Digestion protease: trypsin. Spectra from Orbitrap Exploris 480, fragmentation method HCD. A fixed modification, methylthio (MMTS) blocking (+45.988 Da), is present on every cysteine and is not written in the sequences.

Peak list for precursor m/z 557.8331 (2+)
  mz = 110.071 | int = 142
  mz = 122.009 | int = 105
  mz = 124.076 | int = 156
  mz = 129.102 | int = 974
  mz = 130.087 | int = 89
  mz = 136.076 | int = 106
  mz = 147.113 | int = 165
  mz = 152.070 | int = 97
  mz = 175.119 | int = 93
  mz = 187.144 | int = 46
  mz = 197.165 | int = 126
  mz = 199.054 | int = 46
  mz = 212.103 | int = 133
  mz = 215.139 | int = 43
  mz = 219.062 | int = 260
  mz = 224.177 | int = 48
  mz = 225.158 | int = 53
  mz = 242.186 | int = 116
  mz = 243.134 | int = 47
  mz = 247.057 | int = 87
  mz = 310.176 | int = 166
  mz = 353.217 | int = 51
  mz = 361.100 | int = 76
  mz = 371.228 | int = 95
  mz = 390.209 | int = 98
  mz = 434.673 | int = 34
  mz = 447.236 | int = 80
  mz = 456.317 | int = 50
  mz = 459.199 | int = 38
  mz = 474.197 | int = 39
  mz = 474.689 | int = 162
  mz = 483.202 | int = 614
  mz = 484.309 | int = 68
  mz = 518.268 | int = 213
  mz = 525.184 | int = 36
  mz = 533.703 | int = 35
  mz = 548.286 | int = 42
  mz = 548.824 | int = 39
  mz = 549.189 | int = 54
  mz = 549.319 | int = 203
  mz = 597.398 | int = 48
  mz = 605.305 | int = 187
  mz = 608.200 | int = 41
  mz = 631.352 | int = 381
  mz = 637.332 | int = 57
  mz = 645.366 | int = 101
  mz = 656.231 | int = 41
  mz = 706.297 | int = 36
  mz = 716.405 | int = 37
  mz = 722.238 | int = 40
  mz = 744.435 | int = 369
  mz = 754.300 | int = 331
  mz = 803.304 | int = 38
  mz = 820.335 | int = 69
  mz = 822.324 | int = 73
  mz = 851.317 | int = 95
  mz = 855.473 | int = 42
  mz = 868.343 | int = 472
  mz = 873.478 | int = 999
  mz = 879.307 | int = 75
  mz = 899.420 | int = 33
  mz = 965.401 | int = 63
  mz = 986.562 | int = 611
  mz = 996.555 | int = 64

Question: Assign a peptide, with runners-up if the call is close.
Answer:
1) KLEIIQSQR (confidence 99%)

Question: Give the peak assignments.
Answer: 175.12 y1 | 224.18 b2-H2O | 225.16 b2-NH3 | 242.19 b2 | 353.22 b3-H2O | 371.23 b3 | 390.21 y3 | 456.32 a4 | 484.31 b4 | 518.27 y4 | 548.82 p-H2O 2+ | 549.32 p-NH3 2+ | 597.40 b5 | 631.35 y5 | 744.44 y6 | 855.47 y7-H2O | 873.48 y7 | 986.56 y8
Further peaks fit a co-eluting peptide: CPNCGTHYK, 2+, precursor 557.70. Ions: 147.11 y1 | 247.06 b2 | 310.18 y2 | 361.10 b3 | 447.24 y3 | 548.29 y4 | 605.31 y5 | 754.30 y6 | 868.34 y7 | 965.40 y8